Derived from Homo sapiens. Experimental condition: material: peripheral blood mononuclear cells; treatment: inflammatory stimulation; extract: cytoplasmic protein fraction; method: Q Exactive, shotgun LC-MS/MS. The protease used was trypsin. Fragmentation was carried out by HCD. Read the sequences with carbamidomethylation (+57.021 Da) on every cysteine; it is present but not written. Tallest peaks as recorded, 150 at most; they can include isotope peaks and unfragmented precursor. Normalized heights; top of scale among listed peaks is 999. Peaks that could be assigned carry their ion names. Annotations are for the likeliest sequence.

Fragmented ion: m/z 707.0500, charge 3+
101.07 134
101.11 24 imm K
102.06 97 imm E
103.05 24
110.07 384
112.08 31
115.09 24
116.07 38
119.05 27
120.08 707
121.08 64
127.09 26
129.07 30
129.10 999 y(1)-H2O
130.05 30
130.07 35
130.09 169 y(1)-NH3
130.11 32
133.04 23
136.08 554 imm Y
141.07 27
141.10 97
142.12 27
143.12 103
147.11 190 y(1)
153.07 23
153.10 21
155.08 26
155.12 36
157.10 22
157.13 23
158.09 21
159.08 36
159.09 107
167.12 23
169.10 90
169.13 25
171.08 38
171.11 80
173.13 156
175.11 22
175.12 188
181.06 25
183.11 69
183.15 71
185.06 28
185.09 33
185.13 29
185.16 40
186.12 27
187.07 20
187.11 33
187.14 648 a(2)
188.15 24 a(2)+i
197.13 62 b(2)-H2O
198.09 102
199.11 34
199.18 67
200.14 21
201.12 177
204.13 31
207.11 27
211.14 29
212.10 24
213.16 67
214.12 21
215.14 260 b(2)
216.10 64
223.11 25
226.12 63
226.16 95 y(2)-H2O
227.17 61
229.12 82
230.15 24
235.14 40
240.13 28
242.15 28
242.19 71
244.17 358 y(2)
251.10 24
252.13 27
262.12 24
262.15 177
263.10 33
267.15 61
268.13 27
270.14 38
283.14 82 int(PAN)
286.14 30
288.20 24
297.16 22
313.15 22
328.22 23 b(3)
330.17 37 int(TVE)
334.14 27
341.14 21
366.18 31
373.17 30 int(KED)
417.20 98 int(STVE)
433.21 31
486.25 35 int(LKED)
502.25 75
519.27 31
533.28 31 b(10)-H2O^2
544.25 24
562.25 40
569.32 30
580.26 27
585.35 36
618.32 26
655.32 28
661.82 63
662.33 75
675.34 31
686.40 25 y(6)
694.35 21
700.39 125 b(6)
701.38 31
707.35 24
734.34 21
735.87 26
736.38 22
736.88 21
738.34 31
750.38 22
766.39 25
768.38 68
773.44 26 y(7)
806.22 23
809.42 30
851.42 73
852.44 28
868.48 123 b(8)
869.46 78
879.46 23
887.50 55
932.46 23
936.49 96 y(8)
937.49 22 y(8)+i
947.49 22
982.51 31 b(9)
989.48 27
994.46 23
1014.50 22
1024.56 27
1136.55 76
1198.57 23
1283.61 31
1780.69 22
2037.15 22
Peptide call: TILKEDPANTVYSTVEIPK with an M+1 precursor (highly likely)
Modifications: none; Molecular formula: C95H156N22O32; Share of listed intensity explained: 40%; From protein: SLAM family member 7 (SLAMF7, Q9NQ25); Residues: 293-311